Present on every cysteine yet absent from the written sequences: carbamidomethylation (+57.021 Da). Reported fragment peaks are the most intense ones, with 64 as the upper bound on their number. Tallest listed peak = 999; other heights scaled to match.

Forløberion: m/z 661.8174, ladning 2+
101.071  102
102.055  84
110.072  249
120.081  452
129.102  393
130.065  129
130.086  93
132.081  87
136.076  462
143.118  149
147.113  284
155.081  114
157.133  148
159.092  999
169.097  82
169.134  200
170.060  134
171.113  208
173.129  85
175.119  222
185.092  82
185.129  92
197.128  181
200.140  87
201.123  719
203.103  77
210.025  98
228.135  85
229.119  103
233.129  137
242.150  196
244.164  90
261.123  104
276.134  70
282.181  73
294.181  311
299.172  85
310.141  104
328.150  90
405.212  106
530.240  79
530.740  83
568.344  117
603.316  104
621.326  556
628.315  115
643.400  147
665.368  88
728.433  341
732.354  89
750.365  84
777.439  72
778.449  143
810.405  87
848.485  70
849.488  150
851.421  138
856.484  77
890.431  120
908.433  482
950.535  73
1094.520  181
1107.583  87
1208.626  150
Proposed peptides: {"DIWGTEPTEFK": 0.99}
Modifications: none
Elemental formula: C61H87N13O20
Matched intensity: 49%
Protein match: Alpha-1,4 glucan phosphorylase (DPMN_089197, A0A9D4KVI1)
Position in protein: 743-753
Residues whose order the peaks leave open: D1-I2, P7-E9
Peak labels:
101.071  102 unknown
102.055  84 imm. E
110.072  249 unknown
120.081  452 imm. F
129.102  393 y1-18
130.065  129 unknown
130.086  93 y1-17
132.081  87 unknown
136.076  462 unknown
143.118  149 unknown
147.113  284 y1
155.081  114 unknown
157.133  148 unknown
159.092  999 imm. W
169.097  82 unknown
169.134  200 unknown
170.060  134 unknown
171.113  208 unknown
173.129  85 unknown
175.119  222 unknown
185.092  82 unknown
185.129  92 unknown
197.128  181 unknown
200.140  87 unknown
201.123  719 a2
203.103  77 unknown
210.025  98 unknown
228.135  85 unknown
229.119  103 b2
233.129  137 unknown
242.150  196 unknown
244.164  90 unknown
261.123  104 unknown
276.134  70 unknown
282.181  73 unknown
294.181  311 y2
299.172  85 unknown
310.141  104 internal-TEP-18
328.150  90 internal-TEP
405.212  106 y3-18
530.240  79 unknown
530.740  83 unknown
568.344  117 unknown
603.316  104 y5-18
621.326  556 y5
628.315  115 unknown
643.400  147 unknown
665.368  88 unknown
728.433  341 unknown
732.354  89 y6-18
750.365  84 y6
777.439  72 unknown
778.449  143 unknown
810.405  87 unknown
848.485  70 unknown
849.488  150 unknown
851.421  138 y7
856.484  77 unknown
890.431  120 y8-18
908.433  482 y8
950.535  73 unknown
1094.520  181 y9
1107.583  87 unknown
1208.626  150 unknown

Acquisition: The analysed material came from Dreissena rostriformis bugensis. Conditions of this sample: material: digestive gland. Protease used: trypsin. The experiment used Q Exactive HF-X as its mass spectrometer.